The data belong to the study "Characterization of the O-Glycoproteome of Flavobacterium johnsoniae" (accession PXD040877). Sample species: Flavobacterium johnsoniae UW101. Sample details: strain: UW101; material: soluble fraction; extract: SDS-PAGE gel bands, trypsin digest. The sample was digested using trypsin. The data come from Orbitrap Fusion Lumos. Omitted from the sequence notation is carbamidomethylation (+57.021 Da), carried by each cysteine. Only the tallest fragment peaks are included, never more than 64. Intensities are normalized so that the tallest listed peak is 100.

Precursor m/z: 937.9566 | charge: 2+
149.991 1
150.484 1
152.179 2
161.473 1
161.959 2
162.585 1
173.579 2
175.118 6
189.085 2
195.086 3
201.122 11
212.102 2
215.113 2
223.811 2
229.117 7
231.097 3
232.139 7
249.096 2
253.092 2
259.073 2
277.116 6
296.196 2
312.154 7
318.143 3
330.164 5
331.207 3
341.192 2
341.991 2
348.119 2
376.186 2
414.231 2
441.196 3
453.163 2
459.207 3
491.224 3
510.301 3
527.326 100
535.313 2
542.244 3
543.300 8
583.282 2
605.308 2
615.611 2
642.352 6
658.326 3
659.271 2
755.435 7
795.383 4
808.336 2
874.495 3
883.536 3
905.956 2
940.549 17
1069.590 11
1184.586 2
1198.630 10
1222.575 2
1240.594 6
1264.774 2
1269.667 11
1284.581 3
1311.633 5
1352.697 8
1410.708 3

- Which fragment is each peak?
  175.12 (y1), 201.12 (a2), 215.11 (y2-NH3), 229.12 (b2), 231.10 (int TE), 232.14 (y2), 296.20 (int PVV), 312.15 (b3-H2O), 330.16 (b3), 331.21 (y3), 348.12 (int EM(ox)A), 414.23 (int GKLD), 441.20 (b4-H2O), 459.21 (b4), 510.30 (y5-NH3), 527.33 (y5), 542.24 (b5-CH4SO), 642.35 (y6), 659.27 (b6-H2O), 755.44 (y7), 883.54 (y8), 905.96 (precursor-CH4SO²⁺), 940.55 (y9), 1069.59 (y10), 1198.63 (y11), 1269.67 (y12), 1284.58 (b12-CH4SO)

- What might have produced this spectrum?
    DLTEM(ox)AEEGKLDPVVGR [0.99]

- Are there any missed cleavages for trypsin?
  Missed cleavages: 1; C-terminal to K10.

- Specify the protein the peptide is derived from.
  ATPase AAA-2 domain protein (Fjoh_2583, A5FGR7), residues 199 to 215.